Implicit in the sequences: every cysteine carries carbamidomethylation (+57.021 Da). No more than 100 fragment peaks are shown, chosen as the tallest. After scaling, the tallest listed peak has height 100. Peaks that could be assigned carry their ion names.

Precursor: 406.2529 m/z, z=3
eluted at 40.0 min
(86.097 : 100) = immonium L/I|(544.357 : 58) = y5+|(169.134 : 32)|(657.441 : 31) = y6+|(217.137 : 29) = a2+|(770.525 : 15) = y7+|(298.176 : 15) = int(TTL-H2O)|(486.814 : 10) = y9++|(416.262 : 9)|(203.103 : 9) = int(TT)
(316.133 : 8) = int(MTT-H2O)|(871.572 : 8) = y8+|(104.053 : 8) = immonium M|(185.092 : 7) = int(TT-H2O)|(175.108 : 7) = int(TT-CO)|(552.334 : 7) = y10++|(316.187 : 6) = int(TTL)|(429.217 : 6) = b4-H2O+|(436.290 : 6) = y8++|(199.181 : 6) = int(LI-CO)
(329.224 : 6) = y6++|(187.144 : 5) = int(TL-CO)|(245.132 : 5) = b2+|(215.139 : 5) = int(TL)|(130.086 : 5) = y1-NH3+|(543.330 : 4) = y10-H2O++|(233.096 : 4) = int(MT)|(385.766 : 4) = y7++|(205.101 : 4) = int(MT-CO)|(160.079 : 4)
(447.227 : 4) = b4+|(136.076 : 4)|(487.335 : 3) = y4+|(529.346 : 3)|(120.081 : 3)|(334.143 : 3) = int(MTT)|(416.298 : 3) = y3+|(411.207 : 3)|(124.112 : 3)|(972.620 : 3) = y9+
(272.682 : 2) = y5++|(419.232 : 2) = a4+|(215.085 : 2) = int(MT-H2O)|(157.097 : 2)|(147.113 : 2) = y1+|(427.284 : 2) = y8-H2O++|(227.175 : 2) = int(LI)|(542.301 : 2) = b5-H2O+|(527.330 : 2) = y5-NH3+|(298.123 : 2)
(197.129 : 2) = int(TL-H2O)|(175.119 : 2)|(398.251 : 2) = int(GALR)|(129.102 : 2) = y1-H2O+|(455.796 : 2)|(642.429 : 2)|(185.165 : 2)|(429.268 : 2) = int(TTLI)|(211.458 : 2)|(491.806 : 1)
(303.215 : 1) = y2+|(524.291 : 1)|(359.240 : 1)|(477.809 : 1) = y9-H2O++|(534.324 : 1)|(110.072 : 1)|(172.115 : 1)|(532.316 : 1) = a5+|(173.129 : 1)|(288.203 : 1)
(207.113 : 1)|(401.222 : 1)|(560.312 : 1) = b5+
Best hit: IMTTLIGALRK
Est. probability: 99%
Alternative assignments: none found
Modifications: none
Molecular formula: C54H101N15O14S
Precursor mass error: -0.4 ppm
Matched intensity: 83%
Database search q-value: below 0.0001
Stretches of unproven order: none

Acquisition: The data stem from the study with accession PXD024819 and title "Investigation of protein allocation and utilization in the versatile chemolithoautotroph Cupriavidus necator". Sample species: Cupriavidus necator H16. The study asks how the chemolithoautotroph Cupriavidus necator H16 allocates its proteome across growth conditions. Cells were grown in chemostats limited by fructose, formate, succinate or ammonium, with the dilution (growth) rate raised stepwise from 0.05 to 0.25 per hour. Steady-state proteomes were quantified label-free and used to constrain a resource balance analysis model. Conditions of this sample: strain: H16 (DSM 428); genome: GCA_000009285.2; material: whole cells; setting: chemostat steady state; medium: minimal medium, ammonium limitation (fructose carbon source); dilution rate: 0.25 per hour. Proteins were digested with trypsin. MS/MS on Q Exactive HF, fragmentation by HCD.